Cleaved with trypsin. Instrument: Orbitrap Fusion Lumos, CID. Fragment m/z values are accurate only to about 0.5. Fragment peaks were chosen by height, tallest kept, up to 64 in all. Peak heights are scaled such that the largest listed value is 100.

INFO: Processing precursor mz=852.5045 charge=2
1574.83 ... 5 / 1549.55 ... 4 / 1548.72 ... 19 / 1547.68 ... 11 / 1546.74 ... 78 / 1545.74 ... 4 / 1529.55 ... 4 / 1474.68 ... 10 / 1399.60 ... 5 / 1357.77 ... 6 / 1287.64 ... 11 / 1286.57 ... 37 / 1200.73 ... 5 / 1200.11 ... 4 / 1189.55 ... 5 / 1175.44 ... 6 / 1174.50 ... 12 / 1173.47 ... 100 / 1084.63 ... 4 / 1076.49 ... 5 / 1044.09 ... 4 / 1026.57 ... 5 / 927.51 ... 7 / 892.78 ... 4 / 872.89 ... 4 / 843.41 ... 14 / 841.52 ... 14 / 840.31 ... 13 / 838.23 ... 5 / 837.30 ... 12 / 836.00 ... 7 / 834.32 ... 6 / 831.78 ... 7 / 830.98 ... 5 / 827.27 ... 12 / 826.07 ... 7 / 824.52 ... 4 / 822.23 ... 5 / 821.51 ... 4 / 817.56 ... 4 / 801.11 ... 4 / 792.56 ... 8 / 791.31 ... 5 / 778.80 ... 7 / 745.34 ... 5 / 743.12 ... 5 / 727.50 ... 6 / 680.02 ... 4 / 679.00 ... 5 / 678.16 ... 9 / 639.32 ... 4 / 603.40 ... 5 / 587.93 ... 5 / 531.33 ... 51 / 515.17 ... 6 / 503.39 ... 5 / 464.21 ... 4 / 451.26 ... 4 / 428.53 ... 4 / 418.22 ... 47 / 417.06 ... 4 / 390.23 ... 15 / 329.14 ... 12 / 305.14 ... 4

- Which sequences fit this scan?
  * (tmtpro)-LLPVEAVYSVPGR, probability 99%

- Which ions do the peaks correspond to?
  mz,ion
329.14,y3 +PGR
515.17,y5 +SV
678.16,y6 +Y
1076.49,y10
1173.47,y11 +P
1286.57,y12 +L
418.22,b1 +(tmtpro)-L
531.33,b2 +L
727.50,b4 +PV
927.51,b6 +EA
1026.57,b7 +V
1189.55,b8 +Y
1357.77,b10-H2O
390.23,a1
503.39,a2
843.41,parent-H2O++
1174.50,y11 iso1
1287.64,y12 iso1

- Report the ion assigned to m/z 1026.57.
  What appears at m/z 1026.57 is b7, namely the first 7 residues (LLPVEAV), charge 1+.